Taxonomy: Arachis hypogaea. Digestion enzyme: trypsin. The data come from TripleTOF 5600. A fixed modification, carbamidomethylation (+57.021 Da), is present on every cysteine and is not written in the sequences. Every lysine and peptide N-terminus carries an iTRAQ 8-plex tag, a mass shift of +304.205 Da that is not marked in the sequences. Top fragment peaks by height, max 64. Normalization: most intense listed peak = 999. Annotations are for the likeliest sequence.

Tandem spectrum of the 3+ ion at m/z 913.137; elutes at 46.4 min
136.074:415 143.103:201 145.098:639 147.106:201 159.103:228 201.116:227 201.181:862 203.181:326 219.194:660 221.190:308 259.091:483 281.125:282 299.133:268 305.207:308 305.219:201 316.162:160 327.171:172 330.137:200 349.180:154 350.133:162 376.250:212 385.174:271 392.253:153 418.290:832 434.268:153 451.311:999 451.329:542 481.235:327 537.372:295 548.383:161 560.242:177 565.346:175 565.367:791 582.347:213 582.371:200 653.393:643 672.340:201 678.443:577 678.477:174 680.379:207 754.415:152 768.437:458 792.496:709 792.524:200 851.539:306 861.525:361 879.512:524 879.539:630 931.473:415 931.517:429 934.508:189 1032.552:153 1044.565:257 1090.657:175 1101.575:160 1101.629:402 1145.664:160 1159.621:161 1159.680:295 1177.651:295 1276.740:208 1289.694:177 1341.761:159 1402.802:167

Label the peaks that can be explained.
136.074	immonium Y
281.125	int. NSP-H2O
299.133	int. NSP
350.133	int. YDA
418.290	b1
451.311	y1
537.372	a2
565.367	b2
653.393	y3
672.340	y10-NH3^2
678.443	b3
768.437	y4
792.496	b4
861.525	b5-H2O
879.512	b5
931.473	y5
1044.565	y6
1101.575	y7
1159.621	b9-H2O
1177.651	b9
1276.740	b10

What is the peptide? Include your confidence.
1) LFINSPGGSVTAGMGIYDAMK | 99%

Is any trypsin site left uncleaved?
No, none.

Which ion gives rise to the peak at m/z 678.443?
m/z 678.443 is due to b3, that is, the first 3 residues (LFI), charge 1+.

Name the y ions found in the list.
y1, y3, y4, y5, y6 and y7.

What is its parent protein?
ATP-dependent Clp protease proteolytic subunit (Ahy_A04g018417, A0A445DDN5), residues 127 to 147; it is shared, with other genes numbering 1.